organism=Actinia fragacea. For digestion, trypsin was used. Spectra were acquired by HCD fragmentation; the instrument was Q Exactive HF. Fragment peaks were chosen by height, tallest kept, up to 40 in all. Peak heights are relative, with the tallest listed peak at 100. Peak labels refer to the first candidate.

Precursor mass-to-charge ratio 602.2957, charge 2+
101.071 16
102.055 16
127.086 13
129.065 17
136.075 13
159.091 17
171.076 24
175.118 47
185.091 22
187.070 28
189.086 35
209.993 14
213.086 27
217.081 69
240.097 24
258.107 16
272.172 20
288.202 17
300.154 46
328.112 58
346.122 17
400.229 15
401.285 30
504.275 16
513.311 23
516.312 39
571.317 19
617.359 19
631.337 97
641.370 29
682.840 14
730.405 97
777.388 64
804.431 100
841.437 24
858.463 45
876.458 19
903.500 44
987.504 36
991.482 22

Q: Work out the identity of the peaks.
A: Imm-Q = 101.071 | Imm-E = 102.055 | y1 = 175.118 | a2 = 189.086 | b2 = 217.081 | int(EQ-H2O) = 240.097 | int(EQ) = 258.107 | y2 = 288.202 | b3-H2O = 328.112 | b3 = 346.122 | y3 = 401.285 | y4 = 516.312 | y5 = 631.337 | y6 = 730.405 | y7-NH3 = 841.437 | y7 = 858.463 | y8 = 987.504

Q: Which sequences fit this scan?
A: SEEQVDDILR [99%]

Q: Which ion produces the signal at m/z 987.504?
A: The identity of the m/z 987.504 peak is y8: the last 8 residues (EQVDDILR), charge 1+.

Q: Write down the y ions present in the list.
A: y1, y2, y3, y4, y5, y6, y7 and y8.